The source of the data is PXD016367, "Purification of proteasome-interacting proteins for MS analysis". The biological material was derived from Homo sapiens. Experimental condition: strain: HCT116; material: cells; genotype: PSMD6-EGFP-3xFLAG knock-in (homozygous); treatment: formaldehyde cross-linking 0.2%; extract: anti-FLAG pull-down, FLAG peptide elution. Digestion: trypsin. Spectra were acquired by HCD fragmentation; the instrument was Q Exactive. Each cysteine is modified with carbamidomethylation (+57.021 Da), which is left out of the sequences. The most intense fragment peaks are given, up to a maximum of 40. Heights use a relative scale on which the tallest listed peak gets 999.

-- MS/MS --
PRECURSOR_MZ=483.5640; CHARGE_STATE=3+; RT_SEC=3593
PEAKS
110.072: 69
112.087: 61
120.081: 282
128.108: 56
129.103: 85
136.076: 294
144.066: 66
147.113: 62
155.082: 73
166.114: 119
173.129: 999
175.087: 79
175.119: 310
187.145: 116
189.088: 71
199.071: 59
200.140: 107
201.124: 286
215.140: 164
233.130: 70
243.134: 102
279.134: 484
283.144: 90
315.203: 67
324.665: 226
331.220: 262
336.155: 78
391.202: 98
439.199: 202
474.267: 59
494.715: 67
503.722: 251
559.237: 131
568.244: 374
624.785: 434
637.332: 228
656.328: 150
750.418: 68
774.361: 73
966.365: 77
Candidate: SLIEEGGDW[Oxidation]DRR
Match confidence: 0.75
Close rivals: something unlisted [0.25]
Observed mass: 1447.670 Da
Fragment assignments:
ion	m/z
imm R-NH3	112.087
y2²⁺	166.114
a2	173.129
y1	175.119
b2	201.124
int(IE-CO)	215.140
int(IE)	243.134
y4²⁺	324.665
y2	331.220
y7²⁺	439.199
y8-H2O²⁺	494.715
y8²⁺	503.722
y9-H2O²⁺	559.237
y9²⁺	568.244
y10²⁺	624.785